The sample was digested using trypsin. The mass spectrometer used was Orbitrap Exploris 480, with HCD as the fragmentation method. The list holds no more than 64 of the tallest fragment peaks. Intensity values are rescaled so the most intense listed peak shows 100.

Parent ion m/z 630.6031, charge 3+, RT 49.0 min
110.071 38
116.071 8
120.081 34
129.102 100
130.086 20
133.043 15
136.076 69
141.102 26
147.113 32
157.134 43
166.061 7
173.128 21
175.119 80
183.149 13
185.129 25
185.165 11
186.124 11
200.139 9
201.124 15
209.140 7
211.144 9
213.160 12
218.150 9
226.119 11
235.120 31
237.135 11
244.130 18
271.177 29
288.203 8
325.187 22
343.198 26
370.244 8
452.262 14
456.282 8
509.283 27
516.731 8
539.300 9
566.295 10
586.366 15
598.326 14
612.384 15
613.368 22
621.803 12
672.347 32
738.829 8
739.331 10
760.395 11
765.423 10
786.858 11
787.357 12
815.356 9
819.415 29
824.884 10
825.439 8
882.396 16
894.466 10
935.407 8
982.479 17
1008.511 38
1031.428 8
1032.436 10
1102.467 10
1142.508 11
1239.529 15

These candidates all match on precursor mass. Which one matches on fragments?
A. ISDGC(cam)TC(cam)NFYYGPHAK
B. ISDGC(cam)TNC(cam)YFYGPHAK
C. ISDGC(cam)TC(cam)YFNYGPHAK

The answer is B, ISDGC(cam)TNC(cam)YFYGPHAK. How many b and y ions match? 7 for A, 9 for B and 6 for C.

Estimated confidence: very high, 99%
Fragment matches: immonium H at 110.071, immonium F at 120.081, y1-H2O at 129.102, y1-NH3 at 130.086, immonium C(cam) at 133.043, immonium Y at 136.076, y1 at 147.113, a2 at 173.128, y2-H2O at 200.139, b2 at 201.124, y2 at 218.150, y4 at 452.262, y5 at 509.283, y6 at 672.347, y7 at 819.415, y8 at 982.479, y9 at 1142.508, y10-NH3 at 1239.529